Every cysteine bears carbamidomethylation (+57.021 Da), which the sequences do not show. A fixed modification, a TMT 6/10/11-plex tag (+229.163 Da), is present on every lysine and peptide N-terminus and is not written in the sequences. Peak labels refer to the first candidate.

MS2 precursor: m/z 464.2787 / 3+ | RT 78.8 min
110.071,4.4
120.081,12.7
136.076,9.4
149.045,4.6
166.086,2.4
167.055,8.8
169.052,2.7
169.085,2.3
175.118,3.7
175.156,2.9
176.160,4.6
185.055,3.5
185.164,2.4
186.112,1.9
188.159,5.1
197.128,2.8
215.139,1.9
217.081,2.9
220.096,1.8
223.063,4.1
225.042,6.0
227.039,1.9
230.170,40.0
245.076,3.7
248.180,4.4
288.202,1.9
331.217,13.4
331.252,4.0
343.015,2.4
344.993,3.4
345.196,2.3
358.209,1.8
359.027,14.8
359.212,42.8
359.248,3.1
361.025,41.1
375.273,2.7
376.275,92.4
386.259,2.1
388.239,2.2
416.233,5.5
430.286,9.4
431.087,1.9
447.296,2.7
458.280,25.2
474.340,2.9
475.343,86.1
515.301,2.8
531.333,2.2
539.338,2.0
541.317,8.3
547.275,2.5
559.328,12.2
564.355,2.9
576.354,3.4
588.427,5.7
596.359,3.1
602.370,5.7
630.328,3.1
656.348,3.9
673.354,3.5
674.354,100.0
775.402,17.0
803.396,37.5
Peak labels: y1 at 376.275, y2 at 475.343, y3 at 588.427, b1 at 359.212, b2 at 458.280, b3 at 559.328, b4 at 674.354, b5 at 803.396, y1-NH3 at 359.248, b3-H2O at 541.317, b4-H2O at 656.348, a1 at 331.217, a2 at 430.286, a3 at 531.333, a5 at 775.402, int. TD at 217.081, int. DE at 245.076, whole tag at 230.170
Likeliest peptide: EVTDEIVK [0.99]
Mods: only the fixed ones | Molecular formula: C56[13C]8H109N11[15N]2O20 | Cleavages seen: 7 of 7 | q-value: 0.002 | Source protein: Tryptophan--tRNA ligase, cytoplasmic (WARS1, P23381) | Taxon: Homo sapiens | Neutral mass: 1389.814 Da

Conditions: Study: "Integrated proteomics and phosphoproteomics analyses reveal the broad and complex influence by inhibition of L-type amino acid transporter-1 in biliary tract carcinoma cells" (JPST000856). The sample analysed here came from Homo sapiens. Experimental condition: strain: KKU-100; material: biliary tract cancer cells; extract: whole proteome. Protease for the digest: trypsin. The instrument was Q Exactive.